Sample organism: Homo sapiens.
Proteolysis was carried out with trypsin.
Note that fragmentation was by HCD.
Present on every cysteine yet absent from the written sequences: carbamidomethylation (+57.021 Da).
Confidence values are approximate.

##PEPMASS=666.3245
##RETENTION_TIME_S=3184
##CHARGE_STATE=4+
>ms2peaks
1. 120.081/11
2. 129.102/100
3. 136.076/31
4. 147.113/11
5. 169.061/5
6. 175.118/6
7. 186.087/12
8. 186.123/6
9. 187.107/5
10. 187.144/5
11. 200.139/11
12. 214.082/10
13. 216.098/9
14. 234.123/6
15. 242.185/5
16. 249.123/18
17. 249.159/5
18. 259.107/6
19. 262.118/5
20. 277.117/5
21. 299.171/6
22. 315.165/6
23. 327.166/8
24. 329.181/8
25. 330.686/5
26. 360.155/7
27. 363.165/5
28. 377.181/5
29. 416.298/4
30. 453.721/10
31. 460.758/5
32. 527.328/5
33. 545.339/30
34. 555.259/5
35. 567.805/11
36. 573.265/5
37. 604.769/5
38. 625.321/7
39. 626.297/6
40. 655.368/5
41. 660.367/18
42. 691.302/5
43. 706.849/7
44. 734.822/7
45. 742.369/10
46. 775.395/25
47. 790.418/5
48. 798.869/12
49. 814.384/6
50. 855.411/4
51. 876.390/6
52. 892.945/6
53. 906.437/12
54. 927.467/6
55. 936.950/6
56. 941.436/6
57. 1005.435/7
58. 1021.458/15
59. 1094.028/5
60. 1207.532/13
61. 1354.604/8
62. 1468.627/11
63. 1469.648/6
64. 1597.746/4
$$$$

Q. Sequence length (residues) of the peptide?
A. A total of 22 residues.

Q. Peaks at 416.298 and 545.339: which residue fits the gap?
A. With a residue mass of 129.043, glutamate (E) matches the gap of 129.041.

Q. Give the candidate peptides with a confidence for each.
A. AKEFTNVYIKNFGEDMDDERLK, secure, 99%

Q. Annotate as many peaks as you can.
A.
147.113 → y1
416.298 → y3
545.339 → y4
660.367 → y5
330.686 → y5++
775.395 → y6
906.437 → y7
453.721 → y7++
1021.458 → y8
1207.532 → y10
1354.604 → y11
1468.627 → y12
734.822 → y12++
798.869 → y13++
855.411 → y14++
936.950 → y15++
1094.028 → y18++
200.139 → b2
329.181 → b3
790.418 → b7
129.102 → y1-H2O
242.185 → y2-H2O
527.328 → y4-H2O
216.098 → int. TN
234.123 → int. NF-CO
249.123 → int. FT
259.107 → int. EF-H2O
262.118 → int. NF
277.117 → int. EF
315.165 → int. TNV
363.165 → int. FTN
377.181 → int. NVY
120.081 → imm. F
136.076 → imm. Y

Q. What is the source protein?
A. Polyadenylate-binding protein 1 (PABPC1, P11940), residues 187 to 208.

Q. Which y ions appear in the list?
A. y1, y3, y4, y5, y6, y7, y8, y10, y11, y12, y13, y14, y15 and y18.

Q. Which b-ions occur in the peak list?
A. b2, b3 and b7.

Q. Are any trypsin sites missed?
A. 3 left uncut: after K2, K10 and R20.